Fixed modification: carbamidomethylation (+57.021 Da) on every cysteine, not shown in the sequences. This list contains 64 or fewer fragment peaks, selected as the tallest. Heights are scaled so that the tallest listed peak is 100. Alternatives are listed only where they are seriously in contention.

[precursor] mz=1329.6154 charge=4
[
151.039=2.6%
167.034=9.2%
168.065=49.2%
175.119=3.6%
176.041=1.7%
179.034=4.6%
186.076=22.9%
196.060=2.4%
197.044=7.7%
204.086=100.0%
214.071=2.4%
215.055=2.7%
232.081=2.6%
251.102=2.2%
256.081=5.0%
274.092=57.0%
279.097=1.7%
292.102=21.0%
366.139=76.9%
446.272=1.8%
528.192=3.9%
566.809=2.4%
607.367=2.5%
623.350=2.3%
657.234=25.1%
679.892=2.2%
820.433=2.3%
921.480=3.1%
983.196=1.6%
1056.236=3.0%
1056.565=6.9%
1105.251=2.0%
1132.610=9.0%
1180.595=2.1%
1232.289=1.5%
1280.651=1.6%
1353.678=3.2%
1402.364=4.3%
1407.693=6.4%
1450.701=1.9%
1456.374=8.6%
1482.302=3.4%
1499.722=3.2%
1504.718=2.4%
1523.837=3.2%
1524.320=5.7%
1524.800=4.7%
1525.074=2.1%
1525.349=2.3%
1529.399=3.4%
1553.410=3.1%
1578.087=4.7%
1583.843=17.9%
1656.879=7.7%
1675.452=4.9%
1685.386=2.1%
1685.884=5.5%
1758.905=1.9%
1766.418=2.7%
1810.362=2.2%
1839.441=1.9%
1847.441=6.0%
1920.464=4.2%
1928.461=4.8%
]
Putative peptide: LSLHRPALEDLLLGSEAN(HexNAc4Hex5Fuc1NeuAc2)LTCTLTGLR isolated at M+1
Estimated probability: 90%
PTMs: an N-glycan of composition HexNAc4Hex5Fuc1NeuAc2 on N18
Chemical formula: C218H365N43O106S
Intensity explained: 78%
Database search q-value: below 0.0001
Order not shown by the fragments: L1-R5, P6-D10, L13-L19, C21-L23, T24-L26
Assigned peaks: {"y1": 175.119, "y4": 446.272, "y7": 820.433, "y8": 921.480, "b5": 607.367, "b10": 1132.610, "b10^2": 566.809, "b11^2": 623.350, "b12^2": 679.892, "ox HexNAc-2H2O": 168.065, "ox HexNAc-H2O": 186.076, "ox HexNAc": 204.086, "ox NeuAc-H2O": 274.092, "ox NeuAc": 292.102, "ox HexHexNAc": 366.139, "ox Hex2HexNAc": 528.192, "ox HexHexNAcNeuAc": 657.234, "Y1^3": 1056.236, "Y0^2": 1482.302, "Y1^2": 1583.843, "Y1+Fuc^2": 1656.879, "Y2^2": 1685.386, "Y3^2": 1766.418, "Y4^2": 1847.441, "Y5^2": 1928.461, "Y1^3 13C": 1056.565, "Y2^2 13C": 1685.884}

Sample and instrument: Conditions of this sample: material: plasma. Protease for the digest: trypsin. Fragmented by HCD.